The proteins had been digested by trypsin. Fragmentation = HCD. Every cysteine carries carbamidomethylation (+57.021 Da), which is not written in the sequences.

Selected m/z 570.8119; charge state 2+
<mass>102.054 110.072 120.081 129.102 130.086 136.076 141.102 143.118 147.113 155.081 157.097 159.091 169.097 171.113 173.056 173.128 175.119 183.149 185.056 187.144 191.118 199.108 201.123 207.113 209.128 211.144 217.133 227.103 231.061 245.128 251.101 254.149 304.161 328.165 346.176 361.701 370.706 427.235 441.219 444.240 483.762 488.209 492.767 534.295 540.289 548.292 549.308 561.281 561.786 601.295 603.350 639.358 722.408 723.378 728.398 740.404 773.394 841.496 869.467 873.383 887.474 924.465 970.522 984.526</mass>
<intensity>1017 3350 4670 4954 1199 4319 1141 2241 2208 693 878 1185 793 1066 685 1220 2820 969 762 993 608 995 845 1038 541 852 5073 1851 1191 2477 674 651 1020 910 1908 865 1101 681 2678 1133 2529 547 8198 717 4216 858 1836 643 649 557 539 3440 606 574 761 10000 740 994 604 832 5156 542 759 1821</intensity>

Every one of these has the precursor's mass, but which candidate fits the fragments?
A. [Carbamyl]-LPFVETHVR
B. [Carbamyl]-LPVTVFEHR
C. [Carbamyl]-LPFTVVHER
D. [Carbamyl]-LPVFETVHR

C fits best. Match counts for b and y ions: 10 for A, 9 for B, 13 for C and 8 for D.

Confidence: confident, 99%
Interpreted peaks: 175.12: y1, 304.16: y2, 441.22: y3, 540.29: y4, 639.36: y5, 740.40: y6, 370.71: y6(2+), 887.47: y7, 444.24: y7(2+), 984.53: y8, 492.77: y8(2+), 157.10: b1, 254.15: b2, 723.38: y6-17, 361.70: y6-18(2+), 869.47: y7-18, 129.10: a1, 173.13: internal TV-28, 201.12: internal TV, 217.13: internal PF-28, 245.13: internal PF, 328.17: internal PFT-18, 346.18: internal PFT, 102.05: Imm-E, 110.07: Imm-H, 120.08: Imm-F